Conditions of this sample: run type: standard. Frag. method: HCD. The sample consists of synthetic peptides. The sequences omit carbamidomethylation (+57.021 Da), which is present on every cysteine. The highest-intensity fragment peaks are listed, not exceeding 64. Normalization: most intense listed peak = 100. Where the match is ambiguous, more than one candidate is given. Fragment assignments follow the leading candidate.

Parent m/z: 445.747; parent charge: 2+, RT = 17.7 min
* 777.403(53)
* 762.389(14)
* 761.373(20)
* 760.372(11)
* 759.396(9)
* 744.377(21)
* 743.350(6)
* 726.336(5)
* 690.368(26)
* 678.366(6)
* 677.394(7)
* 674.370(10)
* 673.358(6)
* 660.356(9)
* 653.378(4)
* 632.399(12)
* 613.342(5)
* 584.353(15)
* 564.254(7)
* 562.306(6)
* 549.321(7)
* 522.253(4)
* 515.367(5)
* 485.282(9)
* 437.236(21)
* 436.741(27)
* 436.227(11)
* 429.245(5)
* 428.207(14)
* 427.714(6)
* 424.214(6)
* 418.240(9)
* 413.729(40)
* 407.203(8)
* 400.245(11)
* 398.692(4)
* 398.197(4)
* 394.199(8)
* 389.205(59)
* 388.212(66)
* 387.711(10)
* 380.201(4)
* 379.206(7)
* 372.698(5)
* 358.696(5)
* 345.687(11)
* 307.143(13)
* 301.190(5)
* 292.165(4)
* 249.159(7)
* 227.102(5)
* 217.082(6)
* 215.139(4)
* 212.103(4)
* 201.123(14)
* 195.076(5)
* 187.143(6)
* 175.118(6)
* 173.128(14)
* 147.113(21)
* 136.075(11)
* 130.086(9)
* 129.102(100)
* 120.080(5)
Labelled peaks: y1 +K = 147.113; y2 +C = 307.143; y4 +RV = 562.306; y5 +Q = 690.368; y5(2+) = 345.687; y6 +S = 777.403; y6(2+) = 389.205; b2 +LS = 201.123; b4 +QR = 485.282; b5 +V = 584.353; b6 +C = 744.377; b6(2+) = 372.698; y1-H2O = 129.102; y1-NH3 = 130.086; y6-H2O = 759.396; y6-NH3 = 760.372; y6-H2O(2+) = 380.201; a2 = 173.128; a3 = 301.190; parent-H2O(2+) = 436.741; parent-NH3(2+) = 437.236
Candidate: LSQRVCK [99%]
Mods: only the fixed ones
Molecular formula: C36H67N13O11S
Observed mass: 889.479 Da